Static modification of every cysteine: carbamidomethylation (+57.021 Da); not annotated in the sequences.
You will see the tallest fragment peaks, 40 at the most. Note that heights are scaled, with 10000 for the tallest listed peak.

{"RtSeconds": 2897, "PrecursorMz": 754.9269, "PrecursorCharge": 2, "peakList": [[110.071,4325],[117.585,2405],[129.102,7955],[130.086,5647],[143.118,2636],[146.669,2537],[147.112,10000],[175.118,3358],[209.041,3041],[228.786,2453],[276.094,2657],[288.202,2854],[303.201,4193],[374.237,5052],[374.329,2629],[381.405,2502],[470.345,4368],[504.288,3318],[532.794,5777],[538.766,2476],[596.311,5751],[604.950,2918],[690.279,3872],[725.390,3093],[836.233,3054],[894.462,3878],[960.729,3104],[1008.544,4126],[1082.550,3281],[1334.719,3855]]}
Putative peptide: RPNIDGLQLGAAGVK 99%
Modified residues: none; Elemental formula: C65H113N21O20; Calculated monoisotopic mass: 1507.8471 Da; Error: -5.2 ppm; Share of listed intensity explained: 41%; Cleavages seen: 6 of 14; Neutral mass: 1507.839 Da; Stretches of unproven order: R1-D5, G6-L9, G13-V14
What each peak is:
- y_1, 147.112
- y_3, 303.201
- y_4, 374.237
- b_5, 596.311
- b_9(2+), 504.288
- b_10(2+), 532.794
- y_1-H2O, 129.102
- y_1-NH3, 130.086

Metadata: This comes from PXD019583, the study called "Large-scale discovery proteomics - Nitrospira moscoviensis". The sample was taken from Nitrospira moscoviensis. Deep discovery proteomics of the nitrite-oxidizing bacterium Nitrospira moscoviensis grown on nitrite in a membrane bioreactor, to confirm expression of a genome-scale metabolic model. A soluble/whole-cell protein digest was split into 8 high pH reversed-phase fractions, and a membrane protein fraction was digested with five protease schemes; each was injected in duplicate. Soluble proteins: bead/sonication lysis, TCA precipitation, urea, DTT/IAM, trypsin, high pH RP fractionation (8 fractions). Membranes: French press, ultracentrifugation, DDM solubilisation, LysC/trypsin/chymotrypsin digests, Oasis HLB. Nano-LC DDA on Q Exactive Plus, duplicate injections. Conditions of this sample: run type: fraction series; strain: M-1; genome: NZ_CP011801.1; material: cells; medium: NOB mineral salts medium with nitrite; setting: membrane bioreactor, steady state; extract: soluble protein fraction, high pH reversed-phase fractionated; fraction: high pH fraction 5. Enzyme used for proteolysis: trypsin.